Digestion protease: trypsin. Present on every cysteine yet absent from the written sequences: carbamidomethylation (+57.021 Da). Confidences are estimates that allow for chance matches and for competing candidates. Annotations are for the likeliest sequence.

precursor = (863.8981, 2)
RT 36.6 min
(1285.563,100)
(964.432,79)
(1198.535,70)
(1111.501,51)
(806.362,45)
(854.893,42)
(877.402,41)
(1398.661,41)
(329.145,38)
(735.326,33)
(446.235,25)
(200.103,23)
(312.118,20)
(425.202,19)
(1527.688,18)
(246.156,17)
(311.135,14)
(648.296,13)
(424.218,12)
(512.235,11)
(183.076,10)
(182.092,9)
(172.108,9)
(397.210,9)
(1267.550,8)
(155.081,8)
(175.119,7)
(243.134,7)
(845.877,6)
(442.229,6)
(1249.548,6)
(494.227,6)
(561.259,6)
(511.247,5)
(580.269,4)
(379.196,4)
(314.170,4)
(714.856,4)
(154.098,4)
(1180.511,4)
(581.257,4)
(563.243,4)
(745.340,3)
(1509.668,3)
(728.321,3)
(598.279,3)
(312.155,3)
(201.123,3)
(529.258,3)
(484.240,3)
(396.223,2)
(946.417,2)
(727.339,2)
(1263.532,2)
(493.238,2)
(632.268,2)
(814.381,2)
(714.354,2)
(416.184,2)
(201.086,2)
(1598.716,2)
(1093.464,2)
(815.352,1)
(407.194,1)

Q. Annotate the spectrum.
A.
175.119,y(1)
246.156,y(2)
446.235,y(4)
561.259,y(5)
648.296,y(6)
735.326,y(7)
806.362,y(8)
877.402,y(9)
964.432,y(10)
1111.501,y(11)
1198.535,y(12)
1285.563,y(13)
1527.688,y(15)
1598.716,y(16)
200.103,b(2)
329.145,b(3)
442.229,b(4)
529.258,b(5)
946.417,y(10)-H2O
1267.550,y(13)-H2O
1509.668,y(15)-H2O
182.092,b(2)-H2O
183.076,b(2)-NH3
311.135,b(3)-H2O
312.118,b(3)-NH3
424.218,b(4)-H2O
425.202,b(4)-NH3
511.247,b(5)-H2O
512.235,b(5)-NH3
598.279,b(6)-H2O
172.108,a(2)
854.893,precursor-H2O(2+)
201.086,internal-AE
201.123,internal-LS
243.134,internal-EL
314.170,internal-AEL

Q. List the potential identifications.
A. QAELSSFSAASSDAEAR
Confidence in the match: secure

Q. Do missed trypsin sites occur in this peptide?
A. Missed cleavages: none.

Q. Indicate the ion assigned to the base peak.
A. m/z 1285.563 corresponds to y(13), i.e. the last 13 residues (SSFSAASSDAEAR), charge 1+.

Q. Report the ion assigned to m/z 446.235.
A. m/z: 446.235 | Ion: y(4) | Description: the last 4 residues (AEAR), charge 1+